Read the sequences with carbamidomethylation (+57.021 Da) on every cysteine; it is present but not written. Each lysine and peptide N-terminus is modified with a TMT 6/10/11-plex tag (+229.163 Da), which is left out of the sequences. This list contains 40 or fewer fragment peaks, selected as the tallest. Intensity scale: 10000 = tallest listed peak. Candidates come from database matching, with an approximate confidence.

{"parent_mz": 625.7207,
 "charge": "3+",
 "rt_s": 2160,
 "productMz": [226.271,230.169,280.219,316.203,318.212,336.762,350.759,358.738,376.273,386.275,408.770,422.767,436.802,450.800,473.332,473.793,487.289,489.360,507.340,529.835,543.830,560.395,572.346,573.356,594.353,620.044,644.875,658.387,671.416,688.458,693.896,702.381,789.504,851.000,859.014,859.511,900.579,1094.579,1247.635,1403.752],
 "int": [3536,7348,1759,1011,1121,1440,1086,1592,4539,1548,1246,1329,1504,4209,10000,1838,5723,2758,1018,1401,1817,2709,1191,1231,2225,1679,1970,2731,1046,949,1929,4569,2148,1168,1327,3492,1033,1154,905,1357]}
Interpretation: KEQELTQAIK - 0.99
Mods: only the fixed ones
Chemical formula: C75[13C]12H150N17[15N]3O24
Monoisotopic mass: 1874.1445 Da
Bonds covered: 9 of 9
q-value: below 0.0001
Taxon: Homo sapiens
Measured neutral mass: 1874.140 Da
Order not shown by the fragments: none
Peak labels:
mz,ion
230.169,intact tag
358.738,b2++
376.273,y1
422.767,b3++
487.289,b4++
489.360,y2
543.830,b5++
560.395,y3
594.353,b6++
620.044,p-NH3+++
644.875,y9++
658.387,b7++
671.416,y4-NH3
688.458,y4
693.896,b8++
789.504,y5

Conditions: The biological source of the sample is Homo sapiens. Recorded for this sample: strain: SaOS-2; material: osteosarcoma cells; tmt mix: MST4 overexpression and empty vector control, three replicates each. Proteins were proteolysed with trypsin. Mass spectrometer Orbitrap Fusion, fragmentation HCD.